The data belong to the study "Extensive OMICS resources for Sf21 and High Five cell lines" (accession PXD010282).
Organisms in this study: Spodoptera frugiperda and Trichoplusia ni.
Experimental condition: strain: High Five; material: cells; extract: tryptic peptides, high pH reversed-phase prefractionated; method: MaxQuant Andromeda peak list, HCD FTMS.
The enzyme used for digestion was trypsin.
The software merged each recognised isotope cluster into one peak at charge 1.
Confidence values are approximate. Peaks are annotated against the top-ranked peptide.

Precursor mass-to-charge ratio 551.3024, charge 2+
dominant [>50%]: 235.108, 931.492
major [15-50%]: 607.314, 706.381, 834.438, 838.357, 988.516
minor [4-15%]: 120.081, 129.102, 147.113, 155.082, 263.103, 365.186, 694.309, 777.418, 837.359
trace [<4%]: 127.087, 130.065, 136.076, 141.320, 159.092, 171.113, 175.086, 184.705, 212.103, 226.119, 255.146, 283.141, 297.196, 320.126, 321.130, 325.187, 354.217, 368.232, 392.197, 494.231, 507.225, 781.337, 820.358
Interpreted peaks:
y1 +K	147.113
y3 +SM	365.186
y4 +E	494.231
y5 +I	607.314
y6 +V	706.381
y7 +A	777.418
y8 +G	834.438
y9 +P	931.492
y10 +G	988.516
b2 +IG	171.113
b4 +PG	325.187
y1-H2O	129.102
internal GP-CO	127.087
internal GP	155.082
internal GPG	212.103
internal PGA	226.119
internal GPGA	283.141
What it could be:
1. IGPGAVIESMK (99%)
Mass error: +0.2 ppm
Share of listed intensity explained: 63%
Bonds covered: 9 of 10
Order taken from the database: S9-M10